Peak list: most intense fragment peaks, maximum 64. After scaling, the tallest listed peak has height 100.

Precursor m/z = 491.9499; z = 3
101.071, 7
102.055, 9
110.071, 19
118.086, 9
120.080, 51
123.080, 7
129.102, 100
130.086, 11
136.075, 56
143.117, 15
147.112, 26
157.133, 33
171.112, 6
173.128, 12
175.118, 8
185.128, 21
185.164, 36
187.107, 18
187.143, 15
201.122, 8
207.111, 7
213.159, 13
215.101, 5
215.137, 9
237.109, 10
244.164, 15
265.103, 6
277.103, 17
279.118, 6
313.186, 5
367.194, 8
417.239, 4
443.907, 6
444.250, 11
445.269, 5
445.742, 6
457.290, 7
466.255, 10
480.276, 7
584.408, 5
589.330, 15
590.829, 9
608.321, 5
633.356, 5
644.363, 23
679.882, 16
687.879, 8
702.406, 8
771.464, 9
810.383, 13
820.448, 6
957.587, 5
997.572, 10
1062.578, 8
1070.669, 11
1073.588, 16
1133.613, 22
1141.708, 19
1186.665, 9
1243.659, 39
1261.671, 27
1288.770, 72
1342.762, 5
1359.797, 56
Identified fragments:
| m/z | ion |
|---|---|
| 129.10 | y1-H2O |
| 1243.66 | y11-H2O |
| 185.16 | a2 |
| 1261.67 | y11 |
| 147.11 | y1 |
| 1133.61 | y10 |
| 213.16 | b2 |
| 130.09 | y1-NH3 |
| 102.06 | imm. E |
| 590.83 | b11-H2O²⁺ |
| 687.88 | y12²⁺ |
| 1062.58 | y9 |
| 101.07 | imm. Q |
| 820.45 | y7 |
Candidate: VLQALEGLKM(ox)VEK
Estimated confidence: high
PTMs: oxidation on M10; Theoretical neutral mass: 1472.8273 Da; Precursor mass error: +0.4 ppm; Explained intensity: 31%; Backbone bonds with an ion: 6 of 12; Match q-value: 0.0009

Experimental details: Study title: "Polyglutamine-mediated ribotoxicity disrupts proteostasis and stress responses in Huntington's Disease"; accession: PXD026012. The study's record names Homo sapiens and Mus musculus. The peptides come from proteins digested with trypsin. Processing: isotope clusters collapsed and converted to charge 1; other peaks left as measured.